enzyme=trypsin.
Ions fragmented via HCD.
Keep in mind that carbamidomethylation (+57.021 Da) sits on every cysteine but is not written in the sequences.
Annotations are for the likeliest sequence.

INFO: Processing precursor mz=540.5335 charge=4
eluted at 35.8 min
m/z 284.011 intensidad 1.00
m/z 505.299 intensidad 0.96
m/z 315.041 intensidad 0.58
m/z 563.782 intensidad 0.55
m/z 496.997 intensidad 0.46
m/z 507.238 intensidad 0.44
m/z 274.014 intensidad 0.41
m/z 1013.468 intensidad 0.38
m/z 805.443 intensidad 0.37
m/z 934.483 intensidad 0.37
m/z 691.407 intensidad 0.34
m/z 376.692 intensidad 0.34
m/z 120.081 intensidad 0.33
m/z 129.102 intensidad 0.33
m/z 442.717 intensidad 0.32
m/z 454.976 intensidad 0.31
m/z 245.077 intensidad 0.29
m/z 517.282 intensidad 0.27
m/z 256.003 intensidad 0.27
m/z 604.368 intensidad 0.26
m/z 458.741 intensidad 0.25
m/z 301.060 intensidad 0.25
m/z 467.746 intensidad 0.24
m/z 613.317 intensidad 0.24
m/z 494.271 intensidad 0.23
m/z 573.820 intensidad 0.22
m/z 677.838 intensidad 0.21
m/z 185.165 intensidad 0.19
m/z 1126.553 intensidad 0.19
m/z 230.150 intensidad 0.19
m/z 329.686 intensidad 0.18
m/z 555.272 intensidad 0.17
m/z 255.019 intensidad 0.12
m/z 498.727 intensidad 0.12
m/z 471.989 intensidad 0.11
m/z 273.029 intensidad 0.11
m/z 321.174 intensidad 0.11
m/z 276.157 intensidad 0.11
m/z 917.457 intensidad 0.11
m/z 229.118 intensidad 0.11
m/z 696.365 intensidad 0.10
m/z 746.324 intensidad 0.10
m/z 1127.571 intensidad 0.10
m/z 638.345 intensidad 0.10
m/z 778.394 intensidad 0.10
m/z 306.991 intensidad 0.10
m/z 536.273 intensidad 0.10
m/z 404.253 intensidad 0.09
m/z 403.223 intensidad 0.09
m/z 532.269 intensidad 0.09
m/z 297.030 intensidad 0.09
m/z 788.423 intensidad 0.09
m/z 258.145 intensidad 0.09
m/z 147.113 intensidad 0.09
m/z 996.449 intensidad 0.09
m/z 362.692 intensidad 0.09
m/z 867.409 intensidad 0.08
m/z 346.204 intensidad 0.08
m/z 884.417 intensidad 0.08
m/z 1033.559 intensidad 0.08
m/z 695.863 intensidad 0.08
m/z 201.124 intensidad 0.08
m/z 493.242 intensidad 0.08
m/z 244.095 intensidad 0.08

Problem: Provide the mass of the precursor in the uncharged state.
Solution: 2158.105 Da, found by subtracting 1.00728 from the m/z and multiplying the difference by 4.

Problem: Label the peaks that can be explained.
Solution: 120.081 = immonium F | 129.102 = y_1-H2O+ | 147.113 = y_1+ | 201.124 = int VT | 229.118 = int VE | 230.150 = int TK | 244.095 = int QD | 245.077 = int DE | 258.145 = y_2-H2O+ | 276.157 = y_2+ | 321.174 = b_5++ | 346.204 = y_6++ | 376.692 = b_6-NH3++ | 403.223 = y_7++ | 404.253 = y_3+ | 442.717 = b_7++ | 458.741 = y_8-H2O++ | 467.746 = y_8++ | 494.271 = b_4+ | 498.727 = b_8-NH3++ | 505.299 = y_4+ | 507.238 = b_8++ | 517.282 = y_9++ | 536.273 = parent-NH3++++ | 555.272 = b_9-NH3++ | 563.782 = b_9++ | 573.820 = y_10++ | 604.368 = y_5+ | 613.317 = b_10++ | 638.345 = y_11++ | 677.838 = b_11++ | 691.407 = y_6+ | 695.863 = y_12++ | 696.365 = y_12++ isotope | 788.423 = y_7-NH3+ | 805.443 = y_7+ | 867.409 = b_7-NH3+ | 884.417 = b_7+ | 917.457 = y_8-NH3+ | 934.483 = y_8+ | 996.449 = b_8-NH3+ | 1013.468 = b_8+ | 1033.559 = y_9+ | 1126.553 = b_9+

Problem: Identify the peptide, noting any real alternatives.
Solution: KLHDFQDEIVENSVTKEK [secure]

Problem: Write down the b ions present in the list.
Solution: b4, b5, b7, b8, b9, b10 and b11.